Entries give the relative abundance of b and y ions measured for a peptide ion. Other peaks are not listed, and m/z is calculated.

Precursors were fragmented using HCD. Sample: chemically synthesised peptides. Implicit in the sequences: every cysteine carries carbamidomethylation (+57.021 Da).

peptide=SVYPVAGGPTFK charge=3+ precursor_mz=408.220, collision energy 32
447.224 100 <b4> / 147.113 99 <y1> / 187.108 90 <b2> / 350.171 88 <b3> / 546.292 57 <b5> / 294.181 53 <y2> / 677.362 46 <y7> / 606.325 40 <y6> / 246.644 18 <y4++> / 549.303 13 <y5>
395.229 10 <y3> / 492.282 9 <y4>

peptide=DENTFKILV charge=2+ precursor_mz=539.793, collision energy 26
848.415 100 <b7> / 118.086 40 <y1> / 245.077 39 <b2> / 961.499 39 <b8> / 834.508 36 <y7> / 231.170 29 <y2> / 619.418 19 <y5> / 460.167 17 <b4> / 720.465 16 <y6> / 607.236 13 <b5>
735.331 12 <b6> / 472.349 12 <y4> / 359.120 6 <b3> / 481.253 4 <b8++>

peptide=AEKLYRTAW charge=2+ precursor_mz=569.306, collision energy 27
809.430 100 <y6> / 469.266 92 <y7++> / 696.346 84 <y5> / 205.097 40 <y1> / 937.525 36 <y7> / 442.266 27 <b4> / 933.515 19 <b8> / 467.261 18 <b8++> / 201.087 18 <b2> / 533.788 13 <y8++>
533.283 13 <y4> / 329.182 10 <b3> / 276.134 5 <y2> / 605.329 4 <b5> / 862.478 4 <b7> / 761.430 4 <b6> / 381.219 3 <b6++> / 377.182 2 <y3> / 431.743 2 <b7++>

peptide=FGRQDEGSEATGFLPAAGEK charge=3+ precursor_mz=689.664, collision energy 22
572.304 100 <y6> / 889.478 90 <y9> / 539.233 63 <b10++> / 589.757 59 <b11++> / 990.525 43 <y10> / 685.388 40 <y7> / 503.715 38 <b9++> / 832.456 37 <y8> / 691.802 34 <b13++> / 618.268 33 <b12++>
748.344 26 <b14++> / 495.766 18 <y10++> / 1077.460 17 <b10> / 1006.422 13 <b9> / 1061.563 12 <y11> / 286.656 8 <y6++> / 877.380 8 <b8> / 604.284 6 <b5> / 1235.529 6 <b12> / 733.326 5 <b6>
439.194 4 <b8++> / 333.177 4 <y3> / 343.198 4 <y7++> / 790.348 4 <b7> / 147.113 4 <y1> / 1178.507 3 <b11> / 416.732 3 <y8++> / 867.908 2 <b17++> / 445.243 2 <y9++> / 205.097 2 <b2>
475.251 2 <y5> / 1382.597 2 <b13> / 404.214 2 <y4> / 960.940 1 <b19++> / 489.257 1 <b4> / 276.155 1 <y2>

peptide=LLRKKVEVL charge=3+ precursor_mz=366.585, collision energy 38
132.102 100 <y1> / 639.466 39 <b5> / 511.371 37 <b4> / 383.277 32 <b3> / 369.771 17 <b6++> / 434.292 17 <b7++> / 320.237 15 <b5++> / 867.577 15 <b7> / 738.535 13 <b6> / 227.175 11 <b2>
231.170 4 <y2> / 483.827 3 <b8++>

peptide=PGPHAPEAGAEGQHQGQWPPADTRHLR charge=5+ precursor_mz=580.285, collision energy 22
341.709 100 <y5++> / 531.794 69 <y9++> / 714.351 57 <y19+++> / 379.185 47 <b8++> / 628.651 39 <y16+++> / 343.666 38 <b7++> / 671.665 36 <y17+++> / 738.030 35 <y20+++> / 695.344 31 <y18+++> / 488.892 30 <b15+++>
918.414 29 <b18++> / 460.230 27 <b5> / 443.214 26 <b10++> / 507.736 25 <b11++> / 717.373 25 <y12++> / 407.696 24 <b9++> / 825.374 23 <b17++> / 757.363 21 <b8> / 686.326 20 <b7> / 624.833 17 <y10++>
483.267 17 <y8++> / 677.314 15 <b20+++> / 781.403 15 <y13++> / 668.805 15 <b14++> / 814.384 11 <b9> / 389.193 10 <b4> / 354.865 8 <y9+++> / 155.081 7 <b2> / 550.585 6 <b17+++>

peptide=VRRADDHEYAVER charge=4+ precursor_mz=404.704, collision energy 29
425.718 100 <b7++> / 357.188 80 <b6++> / 474.267 74 <y4> / 490.239 64 <b8++> / 403.230 51 <y3> / 327.162 33 <b8+++> / 304.162 28 <y2> / 637.330 24 <y5> / 405.195 20 <b10+++> / 175.119 18 <y1>
284.147 16 <b7+++> / 381.516 15 <b9+++> / 571.771 10 <b9++> / 299.675 10 <b5++> / 607.289 7 <b10++> / 713.369 7 <b6> / 481.232 5 <b12+++> / 766.373 4 <y6> / 319.169 3 <y5++> / 202.119 2 <y3++>
237.637 2 <y4++> / 452.220 1 <y7++> / 206.643 1 <b3++> / 509.733 1 <y8++> / 402.179 1 <y10+++> / 656.823 1 <b11++> / 602.765 1 <y10++> / 412.278 1 <b3> / 454.213 1 <y11+++> / 256.177 1 <b2>
383.690 1 <y6++> / 483.315 1 <b4> / 242.161 1 <b4++>

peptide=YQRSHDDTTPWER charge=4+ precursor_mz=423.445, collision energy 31
490.241 100 <y3> / 451.691 88 <b7++> / 587.294 83 <y4> / 294.150 59 <y4++> / 304.162 57 <y2> / 175.119 44 <y1> / 502.215 35 <b8++> / 394.178 30 <b6++> / 336.664 13 <b5++> / 672.321 13 <b5>
787.348 8 <b6> / 552.739 7 <b9++> / 902.375 7 <b7> / 448.230 6 <b3> / 292.129 4 <b2> / 386.172 1 <y9+++>

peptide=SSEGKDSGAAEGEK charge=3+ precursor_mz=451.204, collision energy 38
333.177 100 <y3> / 863.374 71 <y9> / 533.257 65 <y5> / 147.113 62 <y1> / 462.219 52 <y4> / 748.347 52 <y8> / 175.071 41 <b2> / 661.315 37 <y7> / 604.294 21 <y6> / 524.749 15 <y11++>
276.155 13 <y2> / 496.238 12 <y10++> / 489.230 10 <b5> / 1048.491 5 <y11> / 819.348 4 <b9> / 632.786 3 <y13++> / 991.469 3 <y10> / 589.270 2 <y12++> / 691.289 1 <b7>

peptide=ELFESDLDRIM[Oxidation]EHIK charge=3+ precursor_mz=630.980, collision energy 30
686.848 100 <y11++> / 824.904 88 <y13++> / 751.369 69 <y12++> / 243.134 18 <b2> / 643.332 17 <y10++> / 585.819 12 <y9++> / 260.197 11 <y2> / 147.113 10 <y1> / 529.277 5 <y8++> / 397.256 3 <y3>
881.446 3 <y14++> / 471.763 2 <y7++> / 390.202 2 <b3> / 673.334 1 <y5>

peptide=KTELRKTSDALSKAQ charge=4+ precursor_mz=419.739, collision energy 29
433.241 100 <y4> / 565.812 41 <b10++> / 546.325 19 <y5> / 218.114 13 <y2> / 346.208 10 <y3> / 530.293 9 <b9++> / 516.618 8 <y14+++> / 147.076 6 <y1> / 472.780 6 <b8++> / 273.666 6 <y5++>
617.362 5 <y6> / 415.238 3 <b11+++> / 377.544 3 <b10+++> / 353.865 3 <b9+++> / 439.921 3 <y12+++> / 510.626 3 <b14+++> / 622.354 3 <b11++> / 429.264 2 <b7++> / 359.193 2 <b3> / 665.870 2 <b12++>
217.124 2 <y4++> / 230.150 1 <b2> / 628.378 1 <b5> / 482.935 1 <y13+++> / 732.389 1 <y7> / 444.249 1 <b12+++> / 314.692 1 <b5++> / 378.740 1 <b6++> / 315.522 1 <b8+++>

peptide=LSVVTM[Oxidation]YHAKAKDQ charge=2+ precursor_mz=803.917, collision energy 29
730.882 100 <b13++> / 1208.573 85 <y10> / 797.426 67 <y7> / 654.324 63 <y11++> / 300.192 63 <b3> / 604.790 62 <y10++> / 461.235 56 <y4> / 660.367 55 <y6> / 589.330 55 <y5> / 673.368 54 <b12++>
390.198 53 <y3> / 747.375 49 <y13++> / 960.490 47 <y8> / 703.858 46 <y12++> / 201.123 39 <b2> / 947.466 37 <b8> / 262.103 32 <y2> / 1307.641 31 <y11> / 147.076 31 <y1> / 1107.525 30 <y9>
1146.598 29 <b10> / 399.260 28 <b4> / 1018.503 20 <b9> / 1217.635 18 <b11> / 500.308 10 <b5> / 609.321 10 <b11++> / 1345.730 8 <b12> / 554.266 8 <y9++> / 647.343 7 <b6> / 480.749 5 <y8++>
810.407 5 <b7> / 474.236 4 <b8++> / 573.802 4 <b10++>

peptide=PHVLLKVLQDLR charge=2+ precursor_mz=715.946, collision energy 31
235.119 100 <b2> / 288.203 69 <y2> / 1097.704 42 <y9> / 1196.772 37 <y10> / 871.536 35 <y7> / 334.187 32 <b3> / 984.620 29 <y8> / 743.441 24 <y6> / 447.271 21 <b4> / 560.355 19 <b5>
667.419 18 <y11++> / 1143.688 18 <b10> / 175.119 16 <y1> / 644.373 15 <y5> / 598.890 11 <y10++> / 787.519 6 <b7> / 531.289 5 <y4> / 688.450 5 <b6> / 900.603 4 <b8> / 403.230 2 <y3>
436.272 1 <y7++>

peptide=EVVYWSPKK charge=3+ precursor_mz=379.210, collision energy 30
459.293 100 <y4> / 645.372 86 <y5> / 372.261 81 <y3> / 808.435 32 <y6> / 275.208 19 <y2> / 404.721 19 <y6++> / 147.113 16 <y1> / 229.118 8 <b2> / 323.190 7 <y5++> / 230.150 7 <y4++>
454.255 4 <y7++> / 186.634 3 <y3++> / 328.187 1 <b3>